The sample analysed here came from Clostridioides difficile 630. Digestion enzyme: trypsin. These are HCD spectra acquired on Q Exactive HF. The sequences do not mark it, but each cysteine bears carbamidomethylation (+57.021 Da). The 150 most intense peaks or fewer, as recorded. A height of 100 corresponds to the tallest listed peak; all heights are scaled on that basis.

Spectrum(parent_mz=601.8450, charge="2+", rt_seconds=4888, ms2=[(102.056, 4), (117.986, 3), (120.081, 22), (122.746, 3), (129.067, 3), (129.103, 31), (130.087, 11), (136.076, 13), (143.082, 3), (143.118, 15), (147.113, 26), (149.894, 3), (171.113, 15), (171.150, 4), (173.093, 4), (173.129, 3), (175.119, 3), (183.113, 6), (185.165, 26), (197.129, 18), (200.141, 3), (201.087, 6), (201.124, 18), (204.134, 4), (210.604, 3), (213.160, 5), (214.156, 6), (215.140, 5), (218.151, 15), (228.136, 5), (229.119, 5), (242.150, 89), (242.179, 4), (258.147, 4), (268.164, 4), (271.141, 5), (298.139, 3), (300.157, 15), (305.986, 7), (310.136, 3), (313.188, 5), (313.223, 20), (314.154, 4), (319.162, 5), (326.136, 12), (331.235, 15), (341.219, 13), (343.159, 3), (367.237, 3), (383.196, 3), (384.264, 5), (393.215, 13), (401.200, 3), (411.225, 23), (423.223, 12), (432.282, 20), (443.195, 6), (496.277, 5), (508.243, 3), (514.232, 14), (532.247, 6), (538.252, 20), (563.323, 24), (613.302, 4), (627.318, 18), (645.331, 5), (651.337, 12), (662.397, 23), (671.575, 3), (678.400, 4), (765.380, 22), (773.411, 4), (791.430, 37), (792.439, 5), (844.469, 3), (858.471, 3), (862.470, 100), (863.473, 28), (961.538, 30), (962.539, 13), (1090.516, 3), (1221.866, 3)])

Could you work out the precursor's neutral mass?
1201.675 Da, from (m/z − 1.00728) × 2.

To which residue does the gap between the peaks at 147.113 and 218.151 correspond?
Gap 71.038: alanine (A), residue mass 71.037.

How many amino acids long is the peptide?
12 residues long.

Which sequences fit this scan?
#1 AGLVAEVMTIAK (99%)

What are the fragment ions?
862.47 (y8), 242.15 (b3), 791.43 (y7), 129.10 (y1-H2O), 961.54 (y9), 863.47 (y8+i), 185.17 (int(LV-CO)), 147.11 (y1), 563.32 (y5), 662.40 (y6), 313.22 (y3-H2O), 432.28 (y4), 201.12 (y2-NH3), 197.13 (int(TI-H2O)), 300.16 (int(VAE)), 171.11 (int(GL)), 143.12 (int(GL-CO)), 331.24 (y3), 218.15 (y2), 341.22 (b4), 962.54 (y9+i), 423.22 (y8-NH3^2), 130.09 (y1-NH3), 201.09 (int(AE)), 214.16 (a3), 215.14 (int(TI)), 213.16 (int(LV)), 229.12 (int(EV)), 792.44 (y7+i), 102.06 (imm(E)), 173.09 (int(AE-CO)), 200.14 (y2-H2O), 844.47 (y8-H2O), 129.07 (b2)